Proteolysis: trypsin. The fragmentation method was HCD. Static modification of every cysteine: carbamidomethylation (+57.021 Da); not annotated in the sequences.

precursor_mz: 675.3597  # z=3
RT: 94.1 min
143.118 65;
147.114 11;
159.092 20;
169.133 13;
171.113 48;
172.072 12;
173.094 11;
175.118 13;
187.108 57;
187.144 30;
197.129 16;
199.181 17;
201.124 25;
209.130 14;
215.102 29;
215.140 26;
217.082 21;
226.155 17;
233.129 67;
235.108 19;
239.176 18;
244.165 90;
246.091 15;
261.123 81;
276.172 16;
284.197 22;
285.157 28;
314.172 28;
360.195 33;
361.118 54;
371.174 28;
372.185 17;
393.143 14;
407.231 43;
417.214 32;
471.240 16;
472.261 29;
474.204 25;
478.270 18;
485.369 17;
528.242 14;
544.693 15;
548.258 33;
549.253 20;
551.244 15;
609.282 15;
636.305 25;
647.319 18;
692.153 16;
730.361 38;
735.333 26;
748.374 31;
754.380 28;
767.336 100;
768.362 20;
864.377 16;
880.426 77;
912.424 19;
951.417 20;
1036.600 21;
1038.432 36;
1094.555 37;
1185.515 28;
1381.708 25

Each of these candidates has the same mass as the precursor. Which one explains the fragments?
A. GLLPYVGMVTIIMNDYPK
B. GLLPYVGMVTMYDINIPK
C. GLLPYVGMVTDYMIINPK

A
b and y ions with a match: 10 for A, 6 for B and 6 for C.

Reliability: 99%
Matched peaks: 143.12 is a2; 147.11 is y1; 171.11 is b2; 226.16 is y2-H2O; 244.17 is y2; 284.20 is b3; 360.20 is int PYV; 361.12 is int MND; 393.14 is int NDY; 407.23 is y3; 417.21 is int PYVG; 472.26 is int IIMN; 474.20 is int IMND; 548.26 is int PYVGM; 636.31 is y5; 767.34 is y6; 880.43 is y7; 1094.56 is y9; 1381.71 is y12